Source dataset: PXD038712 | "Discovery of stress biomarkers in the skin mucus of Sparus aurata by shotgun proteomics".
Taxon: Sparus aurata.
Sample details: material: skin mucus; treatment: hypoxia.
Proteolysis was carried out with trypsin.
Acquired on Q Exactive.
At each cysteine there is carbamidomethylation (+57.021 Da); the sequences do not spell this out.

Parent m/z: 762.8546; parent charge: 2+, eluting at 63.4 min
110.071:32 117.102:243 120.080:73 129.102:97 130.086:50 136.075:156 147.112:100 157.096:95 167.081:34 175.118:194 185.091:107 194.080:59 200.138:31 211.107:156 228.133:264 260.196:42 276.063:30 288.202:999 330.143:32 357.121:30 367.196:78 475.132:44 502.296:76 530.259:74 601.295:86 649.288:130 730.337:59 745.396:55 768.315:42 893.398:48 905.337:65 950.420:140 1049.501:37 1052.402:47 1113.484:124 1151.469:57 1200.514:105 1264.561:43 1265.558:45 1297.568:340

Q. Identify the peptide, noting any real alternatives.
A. VQPSYGYEAYGYK
How sure: almost certain, 99%

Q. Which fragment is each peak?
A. 129.10 y_1-H2O | 130.09 y_1-NH3 | 136.08 Y immonium | 147.11 y_1 | 157.10 int PS-CO | 167.08 int PS-H2O | 185.09 int PS | 200.14 a_2 | 211.11 b_2-NH3 | 228.13 b_2 | 367.20 y_3 | 530.26 y_4 | 601.30 y_5 | 649.29 y_11++ | 730.34 y_6 | 893.40 y_7 | 950.42 y_8 | 1113.48 y_9 | 1200.51 y_10 | 1297.57 y_11
Apparently also in the isolation window: RTECENDFVLIK (2+), giving 260.20 y_2 | 905.34 b_7 | 1052.40 b_8 | 1151.47 b_9 | 1264.56 b_10